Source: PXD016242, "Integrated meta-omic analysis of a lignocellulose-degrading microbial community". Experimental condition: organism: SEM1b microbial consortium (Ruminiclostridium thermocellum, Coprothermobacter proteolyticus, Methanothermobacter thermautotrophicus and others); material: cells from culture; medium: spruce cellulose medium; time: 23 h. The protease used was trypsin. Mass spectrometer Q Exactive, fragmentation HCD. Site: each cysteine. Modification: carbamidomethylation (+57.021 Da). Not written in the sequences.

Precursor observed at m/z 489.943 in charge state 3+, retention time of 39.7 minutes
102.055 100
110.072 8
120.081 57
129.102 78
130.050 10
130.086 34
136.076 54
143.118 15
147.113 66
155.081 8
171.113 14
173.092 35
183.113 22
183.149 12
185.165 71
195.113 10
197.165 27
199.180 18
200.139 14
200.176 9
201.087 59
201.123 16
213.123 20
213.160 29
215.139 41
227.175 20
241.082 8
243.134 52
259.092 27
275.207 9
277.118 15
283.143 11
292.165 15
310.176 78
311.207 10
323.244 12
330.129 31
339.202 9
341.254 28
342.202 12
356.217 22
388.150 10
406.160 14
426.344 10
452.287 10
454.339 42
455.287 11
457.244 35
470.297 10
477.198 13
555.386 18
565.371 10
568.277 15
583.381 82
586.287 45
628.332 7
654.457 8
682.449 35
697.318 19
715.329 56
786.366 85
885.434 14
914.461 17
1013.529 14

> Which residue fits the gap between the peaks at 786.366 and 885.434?
Peak-to-peak difference 99.068; matches valine (V), residue mass 99.068.

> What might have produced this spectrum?
1) KVILEVAEEFYK - 0.99

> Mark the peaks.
{"147.113": "y1 +K", "310.176": "y2 +Y", "457.244": "y3 +F", "586.287": "y4 +E", "715.329": "y5 +E", "786.366": "y6 +A", "885.434": "y7 +V", "341.254": "b3 +KVI", "454.339": "b4 +L", "583.381": "b5 +E", "682.449": "b6 +V", "129.102": "y1-H2O", "130.086": "y1-NH3", "292.165": "y2-H2O", "568.277": "y4-H2O", "697.318": "y5-H2O", "323.244": "b3-H2O", "565.371": "b5-H2O", "200.176": "a2", "426.344": "a4", "555.386": "a5", "654.457": "a6", "143.118": "internal-VA-CO", "171.113": "internal-VA", "173.092": "internal-AE-CO", "185.165": "internal-VI-CO", "199.180": "internal-IL-CO", "201.087": "internal-AE", "213.160": "internal-VI", "215.139": "internal-LE-CO", "227.175": "internal-IL", "241.082": "internal-EE-H2O", "243.134": "internal-LE", "259.092": "internal-EE", "277.118": "internal-EF", "330.129": "internal-AEE", "342.202": "internal-LEV", "356.217": "internal-ILE", "388.150": "internal-EEF-H2O", "406.160": "internal-EEF", "455.287": "internal-VILE", "477.198": "internal-AEEF", "102.055": "E immonium", "120.081": "F immonium", "136.076": "Y immonium"}